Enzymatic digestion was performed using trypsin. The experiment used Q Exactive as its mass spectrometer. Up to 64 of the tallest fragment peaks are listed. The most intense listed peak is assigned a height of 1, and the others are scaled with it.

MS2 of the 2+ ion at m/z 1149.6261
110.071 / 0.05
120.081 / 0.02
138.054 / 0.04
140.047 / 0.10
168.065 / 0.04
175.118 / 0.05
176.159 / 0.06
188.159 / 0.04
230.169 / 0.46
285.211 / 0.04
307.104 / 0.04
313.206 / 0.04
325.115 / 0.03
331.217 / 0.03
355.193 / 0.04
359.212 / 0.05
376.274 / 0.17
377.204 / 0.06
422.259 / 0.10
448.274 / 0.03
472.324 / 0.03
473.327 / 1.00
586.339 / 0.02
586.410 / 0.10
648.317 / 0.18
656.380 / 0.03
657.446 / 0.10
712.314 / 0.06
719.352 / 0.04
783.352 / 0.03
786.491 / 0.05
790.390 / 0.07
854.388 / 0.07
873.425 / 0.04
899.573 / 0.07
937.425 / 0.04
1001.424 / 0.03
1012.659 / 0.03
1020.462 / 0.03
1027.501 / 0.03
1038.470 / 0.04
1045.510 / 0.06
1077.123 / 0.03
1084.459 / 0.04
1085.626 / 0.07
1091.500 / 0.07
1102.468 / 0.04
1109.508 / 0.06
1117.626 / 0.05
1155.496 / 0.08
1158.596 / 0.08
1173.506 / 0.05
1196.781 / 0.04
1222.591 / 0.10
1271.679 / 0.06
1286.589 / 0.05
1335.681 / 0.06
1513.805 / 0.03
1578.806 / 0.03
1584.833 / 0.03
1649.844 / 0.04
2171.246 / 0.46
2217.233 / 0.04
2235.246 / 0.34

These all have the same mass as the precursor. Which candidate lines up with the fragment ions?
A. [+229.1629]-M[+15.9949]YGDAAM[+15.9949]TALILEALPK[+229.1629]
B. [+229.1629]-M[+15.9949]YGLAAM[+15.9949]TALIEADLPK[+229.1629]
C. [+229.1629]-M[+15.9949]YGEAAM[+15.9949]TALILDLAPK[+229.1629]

Pick A, [+229.1629]-M[+15.9949]YGDAAM[+15.9949]TALILEALPK[+229.1629].

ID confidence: 99%
What each peak is: {"230.169": "cleaved tag", "376.274": "y1", "377.204": "b1", "473.327": "y2", "586.410": "y3", "648.317": "b4-CH4SO", "657.446": "y4", "712.314": "b4", "719.352": "b5-CH4SO", "783.352": "b5", "786.491": "y5", "790.390": "b6-CH4SO", "854.388": "b6", "899.573": "y6", "937.425": "b7-CH4SO", "1001.424": "b7", "1012.659": "y7", "1038.470": "b8-CH4SO", "1084.459": "b8-H2O", "1102.468": "b8", "1109.508": "b9-CH4SO", "1117.626": "precursor-CH4SO(2+)", "1155.496": "b9-H2O", "1173.506": "b9", "1196.781": "y9", "1222.591": "b10-CH4SO", "1286.589": "b10", "1335.681": "b11-CH4SO"}